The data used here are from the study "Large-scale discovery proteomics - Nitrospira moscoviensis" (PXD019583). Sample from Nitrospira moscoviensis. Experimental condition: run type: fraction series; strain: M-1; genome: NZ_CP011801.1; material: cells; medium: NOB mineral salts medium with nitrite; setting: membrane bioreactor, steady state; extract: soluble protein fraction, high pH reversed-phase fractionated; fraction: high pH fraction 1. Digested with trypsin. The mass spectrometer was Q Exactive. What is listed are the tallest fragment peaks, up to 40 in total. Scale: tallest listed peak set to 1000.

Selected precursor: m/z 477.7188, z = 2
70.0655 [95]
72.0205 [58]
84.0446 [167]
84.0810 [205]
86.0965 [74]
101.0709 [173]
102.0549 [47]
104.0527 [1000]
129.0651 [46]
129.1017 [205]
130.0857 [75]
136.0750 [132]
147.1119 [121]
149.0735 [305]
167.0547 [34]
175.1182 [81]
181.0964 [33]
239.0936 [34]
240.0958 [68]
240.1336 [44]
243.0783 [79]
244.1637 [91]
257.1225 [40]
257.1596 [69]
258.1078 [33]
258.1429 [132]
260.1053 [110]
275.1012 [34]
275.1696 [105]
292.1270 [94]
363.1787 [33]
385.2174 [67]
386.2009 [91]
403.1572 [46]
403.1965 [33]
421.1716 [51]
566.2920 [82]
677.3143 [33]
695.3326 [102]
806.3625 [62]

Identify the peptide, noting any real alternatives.
MQEYQQK [95%]

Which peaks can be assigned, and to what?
{"immonium E-H2O": 84.0446, "immonium K-NH3": 84.0810, "immonium Q": 101.0709, "immonium E": 102.0549, "immonium M": 104.0527, "y1-H2O": 129.1017, "y1-NH3": 130.0857, "immonium Y": 136.0750, "y1": 147.1119, "int(QE-H2O)": 240.0958, "b2-NH3": 243.0783, "int(QQ)": 257.1225, "y2-H2O": 257.1596, "int(QE)": 258.1078, "y2-NH3": 258.1429, "b2": 260.1053, "y2": 275.1696, "int(YQ)": 292.1270, "y3-H2O": 385.2174, "y3-NH3": 386.2009, "int(QEY-H2O)": 403.1572, "y6-H2O^2+": 403.1965, "int(QEY)": 421.1716, "y4": 566.2920, "y5": 695.3326, "y6-NH3": 806.3625}